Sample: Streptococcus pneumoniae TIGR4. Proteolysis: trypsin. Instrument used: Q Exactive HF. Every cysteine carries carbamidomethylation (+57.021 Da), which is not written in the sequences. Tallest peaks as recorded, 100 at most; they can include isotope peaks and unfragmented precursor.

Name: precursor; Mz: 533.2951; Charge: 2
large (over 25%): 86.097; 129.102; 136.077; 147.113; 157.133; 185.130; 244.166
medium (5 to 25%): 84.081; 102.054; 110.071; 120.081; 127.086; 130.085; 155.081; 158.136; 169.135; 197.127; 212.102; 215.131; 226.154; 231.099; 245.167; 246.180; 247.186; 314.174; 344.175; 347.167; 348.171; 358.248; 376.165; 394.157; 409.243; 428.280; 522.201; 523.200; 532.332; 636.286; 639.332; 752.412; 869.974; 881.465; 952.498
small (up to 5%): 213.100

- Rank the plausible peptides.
  LAELTEYVK [confident, 99%]

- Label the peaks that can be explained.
  84.081: imm(K-NH3), 86.097: imm(L/I), 102.054: imm(E), 129.102: y1-H2O, 130.085: y1-NH3, 136.077: imm(Y), 147.113: y1, 157.133: a2, 158.136: a2 isotope, 185.130: b2, 231.099: internal TE, 246.180: y2, 314.174: b3, 409.243: y3, 639.332: y5, 752.412: y6, 881.465: y7, 952.498: y8

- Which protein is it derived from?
  Zinc-binding lipoprotein AdcA (adcA, O05703), residues 235 to 243.

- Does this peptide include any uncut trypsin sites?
  No.

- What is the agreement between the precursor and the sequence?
  The expected m/z is 533.2950, making the error +0.3 ppm.

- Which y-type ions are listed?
  y1, y2, y3, y5, y6, y7 and y8.